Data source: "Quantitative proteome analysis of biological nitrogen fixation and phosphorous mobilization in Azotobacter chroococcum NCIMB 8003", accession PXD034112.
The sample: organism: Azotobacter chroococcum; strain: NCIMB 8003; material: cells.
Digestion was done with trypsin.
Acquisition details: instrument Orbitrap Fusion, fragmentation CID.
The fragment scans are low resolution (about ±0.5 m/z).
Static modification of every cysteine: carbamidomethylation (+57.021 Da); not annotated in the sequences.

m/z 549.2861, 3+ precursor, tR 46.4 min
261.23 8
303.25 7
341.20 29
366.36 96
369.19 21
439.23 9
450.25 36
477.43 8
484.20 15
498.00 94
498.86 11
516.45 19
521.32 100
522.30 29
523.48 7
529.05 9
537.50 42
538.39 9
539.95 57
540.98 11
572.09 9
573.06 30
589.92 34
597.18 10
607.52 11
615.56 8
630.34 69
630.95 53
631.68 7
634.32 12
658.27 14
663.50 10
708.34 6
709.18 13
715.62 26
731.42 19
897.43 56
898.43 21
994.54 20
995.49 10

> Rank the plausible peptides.
1. ESGIDLKGDPLAM(ox)QR: 99%

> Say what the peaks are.
y2 303.25
y3 450.25
y4 521.32
y4^2 261.23
y5 634.32
y6 731.42
y6^2 366.36
y9^2 516.45
y10^2 573.06
y11^2 630.34
y13^2 715.62
y13^3 477.43
b4-H2O 369.19
b5-H2O 484.20
b6-H2O 597.18
b10-H2O 994.54
b10-H2O^2 498.00
b12-H2O^2 589.92
b13-H2O^2 663.50
y4+i 522.30
b10-H2O+i 995.49

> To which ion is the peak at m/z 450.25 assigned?
At m/z 450.25 the ion is y3, which denotes the last 3 residues (MQR), charge 1+.

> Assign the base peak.
It is y4 at m/z 521.32: the last 4 residues (AMQR), charge 1+.

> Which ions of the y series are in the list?
y2, y3, y4, y5, y6, y9, y10, y11 and y13.